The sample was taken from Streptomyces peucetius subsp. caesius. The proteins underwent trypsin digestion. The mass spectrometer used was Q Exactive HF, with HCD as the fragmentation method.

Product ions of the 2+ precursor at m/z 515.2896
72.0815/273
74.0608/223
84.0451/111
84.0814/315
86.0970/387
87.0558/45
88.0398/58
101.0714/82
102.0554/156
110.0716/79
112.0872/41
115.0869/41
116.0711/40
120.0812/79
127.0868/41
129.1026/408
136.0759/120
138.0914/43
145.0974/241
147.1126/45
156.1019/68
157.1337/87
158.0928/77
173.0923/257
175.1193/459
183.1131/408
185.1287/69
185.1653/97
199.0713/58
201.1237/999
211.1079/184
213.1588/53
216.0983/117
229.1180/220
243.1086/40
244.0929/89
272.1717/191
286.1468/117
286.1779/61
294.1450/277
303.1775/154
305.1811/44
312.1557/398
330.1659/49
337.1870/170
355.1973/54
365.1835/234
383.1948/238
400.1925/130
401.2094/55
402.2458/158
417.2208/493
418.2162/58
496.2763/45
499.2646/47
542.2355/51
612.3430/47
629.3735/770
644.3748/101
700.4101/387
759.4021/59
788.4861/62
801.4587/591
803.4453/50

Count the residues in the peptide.
Residue count: 9.

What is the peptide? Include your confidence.
EVTALVNQR
Chance of being right: 0.99
Could also be: none

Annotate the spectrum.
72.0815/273 immonium V
74.0608/223 immonium T
84.0451/111 immonium E-H2O
84.0814/315 ?
86.0970/387 immonium L/I
87.0558/45 immonium N
88.0398/58 ?
101.0714/82 immonium Q
102.0554/156 a1
110.0716/79 ?
112.0872/41 immonium R-NH3
115.0869/41 ?
116.0711/40 ?
120.0812/79 ?
127.0868/41 ?
129.1026/408 ?
136.0759/120 ?
138.0914/43 ?
145.0974/241 int. TA-CO
147.1126/45 ?
156.1019/68 ?
157.1337/87 int. AL-CO
158.0928/77 y1-NH3
173.0923/257 int. TA
175.1193/459 y1
183.1131/408 ?
185.1287/69 int. AL
185.1653/97 int. LV-CO
199.0713/58 ?
201.1237/999 a2
211.1079/184 b2-H2O
213.1588/53 int. LV
216.0983/117 ?
229.1180/220 b2
243.1086/40 int. NQ
244.0929/89 ?
272.1717/191 ?
286.1468/117 ?
286.1779/61 int. TAL
294.1450/277 ?
303.1775/154 y2
305.1811/44 ?
312.1557/398 b3-H2O
330.1659/49 b3
337.1870/170 ?
355.1973/54 ?
365.1835/234 ?
383.1948/238 b4-H2O
400.1925/130 y3-NH3
401.2094/55 ?
402.2458/158 ?
417.2208/493 y3
418.2162/58 ?
496.2763/45 b5-H2O
499.2646/47 y4-NH3
542.2355/51 ?
612.3430/47 y5-NH3
629.3735/770 y5
644.3748/101 ?
700.4101/387 y6
759.4021/59 ?
788.4861/62 ?
801.4587/591 y7
803.4453/50 ?

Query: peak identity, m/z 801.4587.
Identity of m/z 801.4587: y7 - the last 7 residues (TALVNQR), charge 1+.

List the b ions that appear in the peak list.
b2 and b3.

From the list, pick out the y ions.
y1, y2, y3, y5, y6 and y7.